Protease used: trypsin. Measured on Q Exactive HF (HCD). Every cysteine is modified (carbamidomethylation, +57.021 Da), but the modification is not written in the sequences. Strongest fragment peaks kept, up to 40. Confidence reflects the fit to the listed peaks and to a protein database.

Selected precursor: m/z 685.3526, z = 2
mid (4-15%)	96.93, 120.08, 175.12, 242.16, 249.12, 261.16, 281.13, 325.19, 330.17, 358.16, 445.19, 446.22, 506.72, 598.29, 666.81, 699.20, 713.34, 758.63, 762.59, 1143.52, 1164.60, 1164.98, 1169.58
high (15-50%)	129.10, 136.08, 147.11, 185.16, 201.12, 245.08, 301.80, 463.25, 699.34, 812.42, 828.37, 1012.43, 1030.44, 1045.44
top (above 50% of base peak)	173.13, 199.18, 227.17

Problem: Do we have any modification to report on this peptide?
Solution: Yes (a heavy SILAC label on K12).

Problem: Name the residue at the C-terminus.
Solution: Residue: lysine (K).

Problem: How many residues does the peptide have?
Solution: It contains 12 residues.

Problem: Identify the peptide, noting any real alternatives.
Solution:
#1 SLEDILTNDDVK(+8.01)	0.99

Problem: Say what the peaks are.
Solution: y5 at 598.29, y6 at 699.34, y7 at 812.42, y10 at 1169.58, b2 at 201.12, b3 at 330.17, b4 at 445.19, a2 at 173.13

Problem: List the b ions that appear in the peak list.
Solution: b2, b3 and b4.

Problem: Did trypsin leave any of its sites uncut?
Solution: Zero.

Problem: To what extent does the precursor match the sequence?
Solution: We calculate m/z 685.3505, so the error is +3.1 ppm.

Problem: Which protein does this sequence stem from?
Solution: Retinal guanylyl cyclase 2 (Gucy2f, Q5SDA5, Mus musculus), residues 630 to 641.